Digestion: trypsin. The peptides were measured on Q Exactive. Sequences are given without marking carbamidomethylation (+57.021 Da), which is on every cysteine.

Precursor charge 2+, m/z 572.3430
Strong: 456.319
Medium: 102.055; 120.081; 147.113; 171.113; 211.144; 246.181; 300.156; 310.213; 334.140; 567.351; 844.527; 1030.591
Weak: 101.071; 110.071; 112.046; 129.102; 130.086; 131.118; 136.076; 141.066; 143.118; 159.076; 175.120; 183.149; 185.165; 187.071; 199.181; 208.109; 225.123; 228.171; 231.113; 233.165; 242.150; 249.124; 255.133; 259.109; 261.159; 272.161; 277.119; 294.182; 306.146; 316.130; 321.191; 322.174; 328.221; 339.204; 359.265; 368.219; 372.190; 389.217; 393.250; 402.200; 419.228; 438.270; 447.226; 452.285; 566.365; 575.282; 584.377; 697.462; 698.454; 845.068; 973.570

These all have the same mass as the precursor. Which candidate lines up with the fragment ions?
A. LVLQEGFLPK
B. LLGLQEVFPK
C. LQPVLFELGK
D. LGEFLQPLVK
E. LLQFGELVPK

Option D, LGEFLQPLVK. b and y ions with a match: 2 for A, 2 for B, 5 for C, 12 for D and 3 for E.

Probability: 0.99
Peak identities:
  101.071 Imm-Q
  102.055 Imm-E
  120.081 Imm-F
  129.102 y1-H2O+
  130.086 y1-NH3+
  143.118 a2+
  147.113 y1+
  159.076 internal-GE-CO
  171.113 b2+
  183.149 internal-PL-CO
  187.071 internal-GE
  211.144 internal-PL
  228.171 y2-H2O+
  233.165 internal-FL-CO
  242.150 internal-LQ
  246.181 y2+
  249.124 internal-EF-CO
  259.109 internal-EF-H2O
  261.159 internal-FL
  272.161 a3+
  277.119 internal-EF
  300.156 b3+
  310.213 internal-PLV
  316.130 internal-GEF-H2O
  334.140 internal-GEF
  339.204 internal-LQP
  359.265 y3+
  389.217 internal-FLQ
  419.228 a4+
  438.270 internal-QPLV
  447.226 b4+
  452.285 internal-LQPL
  456.319 y4+
  567.351 y5-NH3+
  584.377 y5+
  697.462 y6+
  844.527 y7+
  973.570 y8+
  1030.591 y9+